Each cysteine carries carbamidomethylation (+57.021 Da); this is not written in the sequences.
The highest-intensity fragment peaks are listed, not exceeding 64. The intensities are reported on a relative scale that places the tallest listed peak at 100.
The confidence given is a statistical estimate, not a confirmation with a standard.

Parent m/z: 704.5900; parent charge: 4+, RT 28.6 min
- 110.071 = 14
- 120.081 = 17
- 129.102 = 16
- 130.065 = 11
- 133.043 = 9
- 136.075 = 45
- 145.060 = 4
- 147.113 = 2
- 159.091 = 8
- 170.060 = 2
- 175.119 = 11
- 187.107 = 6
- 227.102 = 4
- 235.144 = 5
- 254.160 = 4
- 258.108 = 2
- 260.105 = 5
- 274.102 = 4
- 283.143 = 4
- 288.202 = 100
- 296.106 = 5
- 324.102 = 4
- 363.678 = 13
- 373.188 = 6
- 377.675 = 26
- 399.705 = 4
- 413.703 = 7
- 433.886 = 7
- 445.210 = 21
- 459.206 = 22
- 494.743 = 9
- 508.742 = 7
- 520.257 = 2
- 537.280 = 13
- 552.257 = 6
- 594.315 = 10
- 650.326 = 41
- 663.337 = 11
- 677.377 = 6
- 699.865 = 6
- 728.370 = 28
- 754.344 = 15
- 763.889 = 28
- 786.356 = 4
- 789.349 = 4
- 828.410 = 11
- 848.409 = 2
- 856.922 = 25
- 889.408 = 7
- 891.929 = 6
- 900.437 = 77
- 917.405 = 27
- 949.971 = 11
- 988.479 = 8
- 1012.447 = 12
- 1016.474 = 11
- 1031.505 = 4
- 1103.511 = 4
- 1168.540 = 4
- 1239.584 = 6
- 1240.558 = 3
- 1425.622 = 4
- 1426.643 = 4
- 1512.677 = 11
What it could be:
* PRGPWCYVSGEAGVPEKRPCEDLR (high)
PTMs: only the fixed ones
Precursor error: -0.7 ppm
Backbone bonds with an ion: 15 of 23
Protein match: Phosphoinositide-3-kinase-interacting protein 1 (PIK3IP1, Q96FE7)
Location: 77-100
Order taken from the database: P1-R2, G3-W5, P15-E16, K17-R18, P19-D22
Fragment matches: 175.12 (y1), 288.20 (y2), 789.35 (y6), 537.28 (y8^2), 650.33 (y10^2), 433.89 (y10^3), 699.87 (y11^2), 728.37 (y12^2), 763.89 (y13^2), 828.41 (y14^2), 856.92 (y15^2), 900.44 (y16^2), 949.97 (y17^2), 1031.51 (y18^2), 254.16 (b2), 594.32 (b5), 754.34 (b6), 377.68 (b6^2), 917.41 (b7), 459.21 (b7^2), 1016.47 (b8), 508.74 (b8^2), 1103.51 (b9), 552.26 (b9^2), 848.41 (y15-NH3^2), 891.93 (y16-NH3^2), 889.41 (a7), 988.48 (a8), 145.06 (int(SG)), 187.11 (int(VS)), 227.10 (int(PE)), 258.11 (int(GEA)), 274.10 (int(SGE)), 296.11 (int(CY-CO)), 324.10 (int(CY)), 133.04 (imm C(cam)), 136.08 (imm Y), 159.09 (imm W)

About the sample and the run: This one is from Homo sapiens. Experimental condition: material: urine; clinical group: healthy; extract: protein fraction (ultrafiltration retentate, digested); fraction: fraction 7-9; method: LC-MS/MS, Q Exactive. Fragmentation technique: HCD.